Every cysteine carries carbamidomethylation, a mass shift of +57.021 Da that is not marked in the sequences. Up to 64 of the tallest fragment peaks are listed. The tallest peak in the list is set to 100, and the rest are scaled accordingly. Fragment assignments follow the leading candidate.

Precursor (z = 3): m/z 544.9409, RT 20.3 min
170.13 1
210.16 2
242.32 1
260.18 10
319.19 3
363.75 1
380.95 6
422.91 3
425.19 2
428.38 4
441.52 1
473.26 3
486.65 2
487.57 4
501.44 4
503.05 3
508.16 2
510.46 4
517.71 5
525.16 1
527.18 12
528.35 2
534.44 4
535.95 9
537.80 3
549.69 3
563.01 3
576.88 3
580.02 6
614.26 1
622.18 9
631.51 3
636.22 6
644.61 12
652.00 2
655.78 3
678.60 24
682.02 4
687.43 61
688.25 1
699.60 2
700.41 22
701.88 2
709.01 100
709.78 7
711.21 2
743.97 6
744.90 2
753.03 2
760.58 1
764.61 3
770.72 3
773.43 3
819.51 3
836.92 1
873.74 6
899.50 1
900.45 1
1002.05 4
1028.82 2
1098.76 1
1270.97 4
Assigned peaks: 260.18 y2 +IK; 580.02 y9^2+; 644.61 y10^2+ +E; 709.01 y11^2+ +E; 773.43 y12^2+ +E; 501.44 b8^2+; 687.43 b11^2+ +DKE; 743.97 b12^2+ +I; 428.38 b7-H2O^2+; 549.69 b9-H2O^2+; 678.60 b11-H2O^2+
Peptide matches:
  SEEERIEQDKEIK (0.99)
Theoretical neutral mass: 1631.8002 Da | Mass error: +0.4 ppm | Matched intensity: 56% | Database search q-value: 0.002 | Precursor neutral mass: 1631.801 Da

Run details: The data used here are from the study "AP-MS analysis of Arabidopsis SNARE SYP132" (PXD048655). The sample analysed here came from Arabidopsis thaliana. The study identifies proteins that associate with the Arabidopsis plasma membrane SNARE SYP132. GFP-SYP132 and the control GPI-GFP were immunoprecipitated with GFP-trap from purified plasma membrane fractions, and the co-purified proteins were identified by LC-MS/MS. Enzymatic digestion was performed using trypsin. Instrument: LTQ Orbitrap Elite (fragmentation by CID). Fragment m/z values are accurate only to about 0.5.